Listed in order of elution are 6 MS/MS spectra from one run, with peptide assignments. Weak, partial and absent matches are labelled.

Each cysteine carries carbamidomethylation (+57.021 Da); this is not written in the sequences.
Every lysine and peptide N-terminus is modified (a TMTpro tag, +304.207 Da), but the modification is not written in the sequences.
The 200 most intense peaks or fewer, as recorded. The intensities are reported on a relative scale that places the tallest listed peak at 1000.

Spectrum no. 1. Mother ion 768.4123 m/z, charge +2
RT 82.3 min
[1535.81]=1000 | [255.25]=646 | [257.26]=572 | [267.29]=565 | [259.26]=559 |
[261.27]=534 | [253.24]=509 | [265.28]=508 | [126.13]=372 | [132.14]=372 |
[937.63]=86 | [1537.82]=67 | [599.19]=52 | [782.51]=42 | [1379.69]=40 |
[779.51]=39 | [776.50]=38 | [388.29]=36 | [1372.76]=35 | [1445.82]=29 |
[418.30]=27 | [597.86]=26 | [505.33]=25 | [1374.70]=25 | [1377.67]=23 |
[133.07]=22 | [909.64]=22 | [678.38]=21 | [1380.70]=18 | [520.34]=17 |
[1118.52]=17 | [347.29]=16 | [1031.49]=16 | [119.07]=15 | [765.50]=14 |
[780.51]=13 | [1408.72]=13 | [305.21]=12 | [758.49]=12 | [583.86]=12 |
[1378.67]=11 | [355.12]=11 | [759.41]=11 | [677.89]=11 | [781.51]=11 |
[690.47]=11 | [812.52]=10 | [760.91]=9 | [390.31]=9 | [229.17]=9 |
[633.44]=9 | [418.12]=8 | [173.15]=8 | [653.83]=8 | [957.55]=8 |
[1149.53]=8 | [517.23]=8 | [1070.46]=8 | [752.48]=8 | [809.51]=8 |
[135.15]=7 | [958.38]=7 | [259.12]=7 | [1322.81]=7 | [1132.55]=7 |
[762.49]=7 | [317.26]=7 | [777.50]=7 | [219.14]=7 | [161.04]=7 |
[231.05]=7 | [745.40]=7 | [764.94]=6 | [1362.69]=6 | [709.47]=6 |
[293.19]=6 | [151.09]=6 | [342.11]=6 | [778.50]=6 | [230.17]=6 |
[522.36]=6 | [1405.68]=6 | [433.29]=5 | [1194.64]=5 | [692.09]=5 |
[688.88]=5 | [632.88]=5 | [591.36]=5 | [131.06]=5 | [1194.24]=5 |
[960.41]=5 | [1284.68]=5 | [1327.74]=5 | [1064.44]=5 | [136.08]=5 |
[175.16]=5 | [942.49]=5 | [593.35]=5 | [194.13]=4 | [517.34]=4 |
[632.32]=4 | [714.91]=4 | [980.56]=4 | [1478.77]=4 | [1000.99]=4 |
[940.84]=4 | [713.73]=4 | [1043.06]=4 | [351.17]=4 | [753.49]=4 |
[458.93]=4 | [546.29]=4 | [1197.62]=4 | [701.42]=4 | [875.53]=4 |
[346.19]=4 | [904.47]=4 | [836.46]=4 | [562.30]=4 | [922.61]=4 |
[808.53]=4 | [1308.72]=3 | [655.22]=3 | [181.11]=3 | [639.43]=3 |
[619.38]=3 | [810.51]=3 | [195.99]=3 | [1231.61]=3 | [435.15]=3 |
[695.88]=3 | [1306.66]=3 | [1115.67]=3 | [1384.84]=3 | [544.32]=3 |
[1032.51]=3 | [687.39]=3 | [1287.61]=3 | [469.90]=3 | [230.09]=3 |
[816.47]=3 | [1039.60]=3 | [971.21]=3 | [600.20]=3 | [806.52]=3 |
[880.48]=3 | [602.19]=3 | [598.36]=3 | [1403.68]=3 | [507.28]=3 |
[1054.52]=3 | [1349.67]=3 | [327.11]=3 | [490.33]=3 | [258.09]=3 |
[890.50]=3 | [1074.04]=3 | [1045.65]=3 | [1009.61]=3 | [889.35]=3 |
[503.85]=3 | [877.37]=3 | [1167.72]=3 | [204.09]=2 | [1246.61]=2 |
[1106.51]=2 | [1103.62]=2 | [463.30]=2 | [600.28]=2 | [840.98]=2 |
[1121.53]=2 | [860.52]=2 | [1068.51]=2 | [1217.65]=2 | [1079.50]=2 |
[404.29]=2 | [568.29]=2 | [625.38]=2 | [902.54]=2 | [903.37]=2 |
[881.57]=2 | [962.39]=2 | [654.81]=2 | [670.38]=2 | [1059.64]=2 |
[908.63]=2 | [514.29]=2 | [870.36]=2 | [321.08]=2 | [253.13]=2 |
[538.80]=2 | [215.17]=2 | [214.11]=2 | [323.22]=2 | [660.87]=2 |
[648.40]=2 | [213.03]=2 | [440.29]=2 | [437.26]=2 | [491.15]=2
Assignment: LSKPCCY - 80%
Fragment matches: 1535.81 precursor | 126.13 reporter ion | 132.14 reporter ion | 937.63 b3 | 599.19 y4 | 418.30 b1 | 597.86 b5^2 | 505.33 b2 | 909.64 a3 | 1118.52 y6 | 1031.49 y5 | 305.21 intact tag | 759.41 precursor-18^2 | 390.31 a1 | 135.15 reporter ion | 342.11 y2 | 600.20 y4 iso1

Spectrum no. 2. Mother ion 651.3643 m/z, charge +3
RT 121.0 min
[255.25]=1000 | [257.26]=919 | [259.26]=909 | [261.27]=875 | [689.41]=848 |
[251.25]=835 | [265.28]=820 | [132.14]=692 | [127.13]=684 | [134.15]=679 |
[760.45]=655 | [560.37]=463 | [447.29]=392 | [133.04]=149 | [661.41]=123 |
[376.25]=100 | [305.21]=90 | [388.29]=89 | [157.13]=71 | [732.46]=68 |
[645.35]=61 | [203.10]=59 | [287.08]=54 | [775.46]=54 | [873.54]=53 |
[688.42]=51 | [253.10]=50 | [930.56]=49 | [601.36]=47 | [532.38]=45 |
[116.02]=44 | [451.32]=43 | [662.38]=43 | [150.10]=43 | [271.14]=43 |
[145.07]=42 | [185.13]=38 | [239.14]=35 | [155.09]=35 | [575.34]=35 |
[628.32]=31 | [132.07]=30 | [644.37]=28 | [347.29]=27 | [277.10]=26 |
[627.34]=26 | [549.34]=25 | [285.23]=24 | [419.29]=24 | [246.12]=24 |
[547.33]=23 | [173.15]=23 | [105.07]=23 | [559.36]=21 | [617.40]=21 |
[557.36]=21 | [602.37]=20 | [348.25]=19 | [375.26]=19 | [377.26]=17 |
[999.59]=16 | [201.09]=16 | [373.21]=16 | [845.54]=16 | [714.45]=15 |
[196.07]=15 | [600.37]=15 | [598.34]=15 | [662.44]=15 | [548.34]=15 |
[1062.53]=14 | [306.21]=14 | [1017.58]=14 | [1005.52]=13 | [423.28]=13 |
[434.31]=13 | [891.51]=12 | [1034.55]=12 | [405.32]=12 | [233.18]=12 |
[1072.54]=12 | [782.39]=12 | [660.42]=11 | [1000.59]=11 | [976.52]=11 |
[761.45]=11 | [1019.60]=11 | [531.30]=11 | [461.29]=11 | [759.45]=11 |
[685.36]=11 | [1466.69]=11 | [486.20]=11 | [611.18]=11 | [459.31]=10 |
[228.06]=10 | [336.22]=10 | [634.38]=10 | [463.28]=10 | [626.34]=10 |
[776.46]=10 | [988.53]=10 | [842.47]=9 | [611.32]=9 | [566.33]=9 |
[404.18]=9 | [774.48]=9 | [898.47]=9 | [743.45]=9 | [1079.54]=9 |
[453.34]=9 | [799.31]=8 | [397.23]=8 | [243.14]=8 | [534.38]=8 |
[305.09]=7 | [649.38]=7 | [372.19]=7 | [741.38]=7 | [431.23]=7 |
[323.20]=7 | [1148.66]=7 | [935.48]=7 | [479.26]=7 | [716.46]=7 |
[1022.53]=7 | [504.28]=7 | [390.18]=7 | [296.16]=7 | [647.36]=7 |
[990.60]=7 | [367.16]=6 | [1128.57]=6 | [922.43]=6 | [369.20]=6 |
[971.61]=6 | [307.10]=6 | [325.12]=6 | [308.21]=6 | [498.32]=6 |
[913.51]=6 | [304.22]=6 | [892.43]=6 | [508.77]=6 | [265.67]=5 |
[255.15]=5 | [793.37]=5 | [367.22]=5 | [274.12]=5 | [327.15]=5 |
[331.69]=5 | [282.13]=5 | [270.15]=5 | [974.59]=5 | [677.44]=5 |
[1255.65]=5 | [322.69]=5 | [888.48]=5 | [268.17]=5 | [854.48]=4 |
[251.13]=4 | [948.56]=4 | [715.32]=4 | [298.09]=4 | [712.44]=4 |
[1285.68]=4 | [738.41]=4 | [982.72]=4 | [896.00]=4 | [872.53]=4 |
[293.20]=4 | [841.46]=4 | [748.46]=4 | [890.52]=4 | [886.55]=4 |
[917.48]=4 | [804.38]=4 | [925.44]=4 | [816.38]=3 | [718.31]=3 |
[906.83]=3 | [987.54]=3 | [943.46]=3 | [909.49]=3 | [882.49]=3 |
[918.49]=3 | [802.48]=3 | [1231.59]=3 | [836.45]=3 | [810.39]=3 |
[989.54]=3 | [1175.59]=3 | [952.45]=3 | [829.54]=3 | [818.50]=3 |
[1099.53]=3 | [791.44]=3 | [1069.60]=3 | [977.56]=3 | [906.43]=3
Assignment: AALEALGSCLNN(-17.03)K - 60%; AALEALGSCLN(-17.03)NK - 10%
The site of the modification is ambiguous.
Fragment matches, assuming the first: 689.41 b4 | 132.14 reporter ion | 127.13 reporter ion | 134.15 reporter ion | 760.45 b5 | 560.37 b3 | 447.29 b2 | 376.25 b1 | 305.21 intact tag | 732.46 a5 | 645.35 precursor-18^3 | 287.08 int GSC-18 | 775.46 y4 | 873.54 b6 | 930.56 b7 | 532.38 a3 | 451.32 y1 | 662.38 y3 | 419.29 a2 | 348.25 a1 | 999.59 b8-18 | 845.54 a6 | 1062.53 y7-17 | 1017.58 b8 | 1000.59 b8-18 iso1 | 761.45 b5 iso1 | 531.30 y2-17 | 1079.54 y7 | 305.09 int GSC | 935.48 y5 | 1022.53 y6 | 331.69 y3^2 | 1175.59 y8-17

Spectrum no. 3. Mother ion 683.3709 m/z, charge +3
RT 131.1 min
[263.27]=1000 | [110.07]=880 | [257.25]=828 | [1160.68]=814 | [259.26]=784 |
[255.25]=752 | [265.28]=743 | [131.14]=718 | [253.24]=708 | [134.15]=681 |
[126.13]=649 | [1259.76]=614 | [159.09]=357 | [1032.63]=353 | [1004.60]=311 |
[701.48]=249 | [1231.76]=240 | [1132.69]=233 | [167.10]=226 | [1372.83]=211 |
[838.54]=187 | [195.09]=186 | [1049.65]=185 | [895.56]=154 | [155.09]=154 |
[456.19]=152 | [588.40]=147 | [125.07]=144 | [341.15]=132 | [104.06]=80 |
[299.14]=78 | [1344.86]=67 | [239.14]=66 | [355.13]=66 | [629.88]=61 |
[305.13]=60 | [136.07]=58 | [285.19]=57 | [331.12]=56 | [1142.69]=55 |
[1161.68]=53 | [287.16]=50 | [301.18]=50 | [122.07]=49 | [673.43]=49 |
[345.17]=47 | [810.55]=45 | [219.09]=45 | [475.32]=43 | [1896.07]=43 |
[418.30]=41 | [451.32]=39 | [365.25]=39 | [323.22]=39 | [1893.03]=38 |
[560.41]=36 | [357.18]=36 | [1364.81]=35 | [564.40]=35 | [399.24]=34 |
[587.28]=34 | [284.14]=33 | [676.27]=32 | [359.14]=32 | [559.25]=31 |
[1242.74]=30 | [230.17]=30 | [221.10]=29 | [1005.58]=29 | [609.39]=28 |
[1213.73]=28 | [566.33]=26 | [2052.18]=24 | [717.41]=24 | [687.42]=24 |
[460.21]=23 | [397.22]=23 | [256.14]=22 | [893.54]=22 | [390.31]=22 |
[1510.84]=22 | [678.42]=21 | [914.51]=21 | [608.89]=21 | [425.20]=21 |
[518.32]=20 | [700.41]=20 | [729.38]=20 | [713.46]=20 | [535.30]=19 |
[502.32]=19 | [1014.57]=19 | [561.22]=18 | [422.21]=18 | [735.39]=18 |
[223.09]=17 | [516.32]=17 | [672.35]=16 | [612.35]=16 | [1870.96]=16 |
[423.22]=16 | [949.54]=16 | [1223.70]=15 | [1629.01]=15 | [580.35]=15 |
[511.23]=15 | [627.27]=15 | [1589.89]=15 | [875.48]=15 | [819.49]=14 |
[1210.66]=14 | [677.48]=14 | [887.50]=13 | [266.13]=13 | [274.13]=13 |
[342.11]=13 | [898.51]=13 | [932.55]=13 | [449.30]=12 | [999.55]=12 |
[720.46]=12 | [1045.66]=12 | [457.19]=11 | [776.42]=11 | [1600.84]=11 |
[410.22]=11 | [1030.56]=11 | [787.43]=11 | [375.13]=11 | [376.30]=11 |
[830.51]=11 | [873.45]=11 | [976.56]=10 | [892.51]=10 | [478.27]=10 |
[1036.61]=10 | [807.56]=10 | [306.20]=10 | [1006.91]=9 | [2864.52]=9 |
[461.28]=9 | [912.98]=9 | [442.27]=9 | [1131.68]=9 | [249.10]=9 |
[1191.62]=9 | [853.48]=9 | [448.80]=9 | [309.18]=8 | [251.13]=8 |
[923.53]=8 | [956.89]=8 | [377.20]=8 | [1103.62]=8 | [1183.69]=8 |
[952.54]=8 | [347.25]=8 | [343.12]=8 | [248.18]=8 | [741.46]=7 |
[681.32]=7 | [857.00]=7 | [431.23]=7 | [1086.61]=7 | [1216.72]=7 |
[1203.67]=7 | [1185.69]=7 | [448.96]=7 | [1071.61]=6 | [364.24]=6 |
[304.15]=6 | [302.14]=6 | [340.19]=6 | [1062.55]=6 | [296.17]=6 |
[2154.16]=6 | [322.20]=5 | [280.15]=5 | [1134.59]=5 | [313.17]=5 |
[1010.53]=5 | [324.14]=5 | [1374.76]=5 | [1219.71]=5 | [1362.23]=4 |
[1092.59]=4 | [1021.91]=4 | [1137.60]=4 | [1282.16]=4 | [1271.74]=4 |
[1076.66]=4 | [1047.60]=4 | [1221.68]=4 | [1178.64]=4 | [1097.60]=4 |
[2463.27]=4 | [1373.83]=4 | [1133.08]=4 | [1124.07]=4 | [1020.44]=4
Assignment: IGLIHGHQVIPWGDMA - 99%
Formula: C88[13C]7H147N23[15N]2O23S
Monoisotopic mass: 2047.0998 Da
Fragment matches: 110.07 H immonium | 1160.68 b8 | 131.14 reporter ion | 134.15 reporter ion | 126.13 reporter ion | 1259.76 b9 | 159.09 W immonium | 1032.63 b7 | 701.48 b4 | 1231.76 a9 | 1132.69 a8 | 1372.83 b10 | 838.54 b5 | 895.56 b6 | 456.19 int PWGD | 588.40 b3 | 104.06 M immonium | 1142.69 b8-18 | 1161.68 b8 iso1 | 810.55 a5 | 475.32 b2 | 418.30 b1 | 560.41 a3 | 676.27 y6 | 1242.74 b9-17 | 397.22 int IPW | 390.31 a1 | 678.42 b10-17^2 | 914.51 b14^2 | 561.22 y5-18 | 422.21 int GHQV | 819.49 b12-18^2 | 457.19 int PWGD iso1 | 375.13 y4-18 | 478.27 int HQVI | 857.00 b13^2 | 1373.83 b10 iso1

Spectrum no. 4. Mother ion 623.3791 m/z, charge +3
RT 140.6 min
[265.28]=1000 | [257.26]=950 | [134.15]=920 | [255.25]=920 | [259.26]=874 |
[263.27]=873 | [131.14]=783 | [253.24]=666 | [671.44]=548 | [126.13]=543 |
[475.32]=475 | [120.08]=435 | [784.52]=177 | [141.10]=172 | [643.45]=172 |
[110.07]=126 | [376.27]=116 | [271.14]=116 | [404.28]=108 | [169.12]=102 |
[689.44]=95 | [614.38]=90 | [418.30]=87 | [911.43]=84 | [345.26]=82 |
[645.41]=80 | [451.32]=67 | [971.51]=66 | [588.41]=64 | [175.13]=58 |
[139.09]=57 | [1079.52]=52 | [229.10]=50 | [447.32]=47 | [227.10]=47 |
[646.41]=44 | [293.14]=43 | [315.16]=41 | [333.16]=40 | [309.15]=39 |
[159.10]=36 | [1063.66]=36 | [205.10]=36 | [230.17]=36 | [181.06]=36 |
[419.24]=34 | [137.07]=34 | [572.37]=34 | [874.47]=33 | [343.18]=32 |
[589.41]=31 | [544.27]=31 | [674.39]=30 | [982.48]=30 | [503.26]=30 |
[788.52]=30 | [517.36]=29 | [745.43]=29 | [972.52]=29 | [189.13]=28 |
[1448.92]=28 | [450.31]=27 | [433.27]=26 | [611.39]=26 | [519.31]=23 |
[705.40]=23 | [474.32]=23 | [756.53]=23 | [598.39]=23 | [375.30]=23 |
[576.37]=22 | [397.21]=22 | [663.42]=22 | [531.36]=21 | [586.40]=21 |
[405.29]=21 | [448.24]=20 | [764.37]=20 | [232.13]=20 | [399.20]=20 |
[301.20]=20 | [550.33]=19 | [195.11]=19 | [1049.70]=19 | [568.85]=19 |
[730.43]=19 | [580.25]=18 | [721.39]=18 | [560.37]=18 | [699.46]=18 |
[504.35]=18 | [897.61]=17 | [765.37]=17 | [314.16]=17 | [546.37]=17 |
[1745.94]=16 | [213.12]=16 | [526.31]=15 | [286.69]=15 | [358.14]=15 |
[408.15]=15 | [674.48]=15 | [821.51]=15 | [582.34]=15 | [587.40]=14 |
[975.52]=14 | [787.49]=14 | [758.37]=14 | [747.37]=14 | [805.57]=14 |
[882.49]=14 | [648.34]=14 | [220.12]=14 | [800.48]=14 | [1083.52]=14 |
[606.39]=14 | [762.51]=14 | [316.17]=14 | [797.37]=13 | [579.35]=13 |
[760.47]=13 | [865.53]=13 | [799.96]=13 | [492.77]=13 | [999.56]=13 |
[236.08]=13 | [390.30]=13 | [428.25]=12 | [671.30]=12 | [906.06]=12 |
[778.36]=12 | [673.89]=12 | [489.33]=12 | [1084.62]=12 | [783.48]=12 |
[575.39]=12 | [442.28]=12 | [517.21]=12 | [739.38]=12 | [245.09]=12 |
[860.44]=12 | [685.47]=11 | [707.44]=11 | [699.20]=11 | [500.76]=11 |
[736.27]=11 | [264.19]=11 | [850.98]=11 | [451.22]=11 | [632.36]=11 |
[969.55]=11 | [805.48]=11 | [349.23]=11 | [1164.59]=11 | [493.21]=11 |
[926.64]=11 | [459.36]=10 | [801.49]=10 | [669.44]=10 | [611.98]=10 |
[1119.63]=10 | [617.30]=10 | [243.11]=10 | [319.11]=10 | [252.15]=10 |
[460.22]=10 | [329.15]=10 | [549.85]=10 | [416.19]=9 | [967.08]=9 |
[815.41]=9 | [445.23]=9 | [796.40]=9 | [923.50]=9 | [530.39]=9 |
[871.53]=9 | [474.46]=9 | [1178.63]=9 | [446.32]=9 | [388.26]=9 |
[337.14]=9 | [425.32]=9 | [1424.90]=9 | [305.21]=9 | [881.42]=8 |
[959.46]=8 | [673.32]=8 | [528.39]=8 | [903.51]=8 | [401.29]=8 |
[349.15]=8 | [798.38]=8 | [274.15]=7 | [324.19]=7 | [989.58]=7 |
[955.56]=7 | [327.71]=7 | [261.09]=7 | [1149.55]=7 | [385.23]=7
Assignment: VAPVILPEMYK - 99%
Formula: C76[13C]14H148N14[15N]4O21S
Monoisotopic mass: 1867.1138 Da
Fragment matches: 134.15 reporter ion | 131.14 reporter ion | 671.44 b4 | 126.13 reporter ion | 475.32 b2 | 784.52 b5 | 643.45 a4 | 404.28 b1 | 614.38 y2 | 451.32 y1 | 971.51 y5 | 447.32 a2 | 572.37 b3 | 874.47 y4 | 745.43 y3 | 972.52 y5 iso1 | 756.53 a5 | 897.61 b6 | 1084.62 y6 | 305.21 intact tag

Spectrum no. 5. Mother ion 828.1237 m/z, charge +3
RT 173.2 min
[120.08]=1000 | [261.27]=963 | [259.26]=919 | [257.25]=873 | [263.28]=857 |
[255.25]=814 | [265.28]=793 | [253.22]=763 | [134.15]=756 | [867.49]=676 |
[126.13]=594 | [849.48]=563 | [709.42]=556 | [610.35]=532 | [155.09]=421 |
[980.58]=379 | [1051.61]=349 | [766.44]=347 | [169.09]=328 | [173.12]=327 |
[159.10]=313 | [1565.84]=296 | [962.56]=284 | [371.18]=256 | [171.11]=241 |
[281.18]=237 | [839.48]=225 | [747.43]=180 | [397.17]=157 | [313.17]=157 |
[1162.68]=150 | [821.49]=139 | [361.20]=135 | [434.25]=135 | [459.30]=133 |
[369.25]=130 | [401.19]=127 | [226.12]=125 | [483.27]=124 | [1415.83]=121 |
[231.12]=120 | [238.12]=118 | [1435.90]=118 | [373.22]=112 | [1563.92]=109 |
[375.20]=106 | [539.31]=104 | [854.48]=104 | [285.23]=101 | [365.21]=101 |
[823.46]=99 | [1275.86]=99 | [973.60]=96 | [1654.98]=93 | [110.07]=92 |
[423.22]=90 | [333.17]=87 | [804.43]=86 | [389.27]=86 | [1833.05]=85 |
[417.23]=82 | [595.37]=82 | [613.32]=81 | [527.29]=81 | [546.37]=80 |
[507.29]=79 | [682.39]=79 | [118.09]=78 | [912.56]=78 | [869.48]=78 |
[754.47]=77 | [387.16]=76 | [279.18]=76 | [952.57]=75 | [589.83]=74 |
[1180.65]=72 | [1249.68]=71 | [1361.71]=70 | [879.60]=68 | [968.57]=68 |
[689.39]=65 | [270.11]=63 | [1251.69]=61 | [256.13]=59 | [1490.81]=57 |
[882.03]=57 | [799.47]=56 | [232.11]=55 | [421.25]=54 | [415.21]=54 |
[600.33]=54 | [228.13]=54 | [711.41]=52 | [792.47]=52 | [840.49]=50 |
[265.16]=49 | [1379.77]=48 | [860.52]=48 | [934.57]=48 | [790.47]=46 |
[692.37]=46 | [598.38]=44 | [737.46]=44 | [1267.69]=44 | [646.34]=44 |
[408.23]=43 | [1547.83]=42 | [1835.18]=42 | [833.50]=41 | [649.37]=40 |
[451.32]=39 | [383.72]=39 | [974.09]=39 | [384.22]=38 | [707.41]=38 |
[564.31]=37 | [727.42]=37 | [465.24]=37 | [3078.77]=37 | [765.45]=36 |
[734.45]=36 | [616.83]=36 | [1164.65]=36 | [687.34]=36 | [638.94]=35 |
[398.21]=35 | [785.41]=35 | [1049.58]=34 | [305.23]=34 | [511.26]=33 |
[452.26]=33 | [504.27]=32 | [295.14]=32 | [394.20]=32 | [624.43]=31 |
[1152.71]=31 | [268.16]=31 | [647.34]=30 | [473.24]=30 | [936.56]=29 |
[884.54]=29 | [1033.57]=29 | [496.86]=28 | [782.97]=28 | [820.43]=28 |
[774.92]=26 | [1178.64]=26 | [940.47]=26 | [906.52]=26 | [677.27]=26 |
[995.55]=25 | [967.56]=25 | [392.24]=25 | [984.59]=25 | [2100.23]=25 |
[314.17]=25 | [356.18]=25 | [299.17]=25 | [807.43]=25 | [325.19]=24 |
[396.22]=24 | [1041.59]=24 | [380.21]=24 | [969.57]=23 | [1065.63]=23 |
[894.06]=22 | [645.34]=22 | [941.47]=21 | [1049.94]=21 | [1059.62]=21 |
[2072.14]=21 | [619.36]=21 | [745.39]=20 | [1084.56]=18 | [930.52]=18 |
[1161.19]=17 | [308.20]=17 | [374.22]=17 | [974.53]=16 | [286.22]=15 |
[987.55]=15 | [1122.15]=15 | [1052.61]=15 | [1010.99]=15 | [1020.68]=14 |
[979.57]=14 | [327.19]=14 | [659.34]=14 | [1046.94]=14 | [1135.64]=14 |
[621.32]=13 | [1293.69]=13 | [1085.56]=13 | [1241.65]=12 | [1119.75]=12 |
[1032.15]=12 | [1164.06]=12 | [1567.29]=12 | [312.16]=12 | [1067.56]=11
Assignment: SFAVGTLAESIQGLGPASVQFV - 99%
Formula: C107[13C]7H181N25[15N]2O34
Monoisotopic mass: 2481.3440 Da
Fragment matches: 120.08 F immonium | 134.15 reporter ion | 867.49 b6 | 126.13 reporter ion | 849.48 b6-18 | 709.42 b4 | 610.35 b3 | 980.58 b7 | 1051.61 b8 | 766.44 b5 | 1565.84 b13 | 962.56 b7-18 | 238.12 int PAS-18 | 375.20 y3-18 | 539.31 b2 | 804.43 y8 | 118.09 y1 | 1180.65 b9 | 1249.68 b10-18 | 256.13 int PAS | 1490.81 b12-18 | 228.13 int AVG | 1267.69 b10 | 1547.83 b13-18 | 392.24 b1 | 314.17 int LAE | 299.17 int IQG | 2072.14 b19-18 | 1084.56 y11-18 | 974.53 y10 | 1052.61 b8 iso1 | 1085.56 y11-18 iso1

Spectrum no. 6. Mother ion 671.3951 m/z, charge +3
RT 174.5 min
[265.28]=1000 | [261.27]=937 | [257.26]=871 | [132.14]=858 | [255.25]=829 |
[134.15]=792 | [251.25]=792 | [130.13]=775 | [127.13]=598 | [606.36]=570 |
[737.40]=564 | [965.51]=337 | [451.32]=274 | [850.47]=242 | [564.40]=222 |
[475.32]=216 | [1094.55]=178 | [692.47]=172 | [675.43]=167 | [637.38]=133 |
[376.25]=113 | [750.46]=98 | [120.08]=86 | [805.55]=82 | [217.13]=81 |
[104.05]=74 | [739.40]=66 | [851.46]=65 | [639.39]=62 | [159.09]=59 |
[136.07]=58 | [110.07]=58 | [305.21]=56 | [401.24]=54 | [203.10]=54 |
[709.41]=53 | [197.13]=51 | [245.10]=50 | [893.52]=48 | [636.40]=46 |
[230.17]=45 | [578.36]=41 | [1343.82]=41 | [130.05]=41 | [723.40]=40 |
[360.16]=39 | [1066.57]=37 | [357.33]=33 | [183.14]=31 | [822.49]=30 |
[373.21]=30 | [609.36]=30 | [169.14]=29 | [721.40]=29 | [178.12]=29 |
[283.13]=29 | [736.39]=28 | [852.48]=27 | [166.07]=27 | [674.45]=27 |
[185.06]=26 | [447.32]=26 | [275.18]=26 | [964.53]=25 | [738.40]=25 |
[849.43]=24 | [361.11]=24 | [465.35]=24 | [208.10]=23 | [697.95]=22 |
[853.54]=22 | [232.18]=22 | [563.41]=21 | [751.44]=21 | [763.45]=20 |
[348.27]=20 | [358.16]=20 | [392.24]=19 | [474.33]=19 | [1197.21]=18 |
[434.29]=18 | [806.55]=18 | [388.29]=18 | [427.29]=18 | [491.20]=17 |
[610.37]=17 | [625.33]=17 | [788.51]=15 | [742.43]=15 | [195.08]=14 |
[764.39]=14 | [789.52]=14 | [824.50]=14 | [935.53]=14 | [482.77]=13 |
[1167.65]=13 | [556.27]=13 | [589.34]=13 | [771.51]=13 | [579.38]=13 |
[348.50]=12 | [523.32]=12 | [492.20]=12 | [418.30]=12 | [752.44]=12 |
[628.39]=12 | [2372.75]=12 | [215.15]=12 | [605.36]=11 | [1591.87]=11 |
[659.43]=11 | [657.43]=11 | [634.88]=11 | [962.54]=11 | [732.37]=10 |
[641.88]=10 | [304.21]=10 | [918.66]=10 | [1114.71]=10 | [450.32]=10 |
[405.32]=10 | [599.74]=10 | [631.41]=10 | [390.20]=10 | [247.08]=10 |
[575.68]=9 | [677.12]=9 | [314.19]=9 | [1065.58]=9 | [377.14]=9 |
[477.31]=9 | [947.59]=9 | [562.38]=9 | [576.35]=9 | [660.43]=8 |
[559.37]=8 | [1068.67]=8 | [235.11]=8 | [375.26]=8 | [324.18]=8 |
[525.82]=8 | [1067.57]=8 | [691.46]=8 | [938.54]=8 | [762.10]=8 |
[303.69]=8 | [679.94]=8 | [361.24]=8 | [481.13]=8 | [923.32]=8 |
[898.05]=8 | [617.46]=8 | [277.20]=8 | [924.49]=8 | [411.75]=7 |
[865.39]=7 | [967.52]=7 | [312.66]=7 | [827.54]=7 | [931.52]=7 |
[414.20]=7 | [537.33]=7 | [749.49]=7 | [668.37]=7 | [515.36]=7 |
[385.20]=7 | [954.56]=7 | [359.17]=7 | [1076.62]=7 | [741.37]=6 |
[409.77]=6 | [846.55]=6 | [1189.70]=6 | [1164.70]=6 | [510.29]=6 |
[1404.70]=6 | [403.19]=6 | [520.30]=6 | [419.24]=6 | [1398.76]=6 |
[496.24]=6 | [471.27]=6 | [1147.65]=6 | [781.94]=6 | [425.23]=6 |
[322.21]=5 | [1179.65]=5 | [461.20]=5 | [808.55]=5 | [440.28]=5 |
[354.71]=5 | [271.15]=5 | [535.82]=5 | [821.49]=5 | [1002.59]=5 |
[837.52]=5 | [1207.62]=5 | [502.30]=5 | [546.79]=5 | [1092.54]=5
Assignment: AVMMLDELLQLK - 99%
Formula: C78[13C]14H160N16[15N]4O24S2
Monoisotopic mass: 2011.1707 Da
Fragment matches: 132.14 reporter ion | 134.15 reporter ion | 130.13 reporter ion | 127.13 reporter ion | 606.36 b3 | 737.40 b4 | 965.51 b6 | 451.32 y1 | 564.40 y2 | 475.32 b2 | 1094.55 b7 | 692.47 y3 | 675.43 y3-17 | 376.25 b1 | 805.55 y4 | 104.05 M immonium | 305.21 intact tag | 578.36 a3 | 360.16 int MLD | 674.45 y3-18 | 447.32 a2 | 738.40 b4 iso1 | 358.16 int LDE | 434.29 y1-17 | 806.55 y4 iso1 | 491.20 int MMLD | 788.51 y4-17 | 789.52 y4-17 iso1 | 359.17 int LDE iso1 | 1207.62 b8

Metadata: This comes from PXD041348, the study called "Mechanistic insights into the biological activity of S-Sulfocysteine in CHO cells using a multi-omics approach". Source species: Cricetulus griseus. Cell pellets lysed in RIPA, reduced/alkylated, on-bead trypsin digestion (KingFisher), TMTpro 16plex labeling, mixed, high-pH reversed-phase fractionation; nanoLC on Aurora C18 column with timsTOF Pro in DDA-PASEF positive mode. Sample details: run type: fraction series; strain: CHO-K1 GS; material: cells; extract: tryptic peptides, high pH reversed-phase fraction; fraction: fraction 4. Proteins were proteolysed with trypsin. The instrument was timsTOF Pro.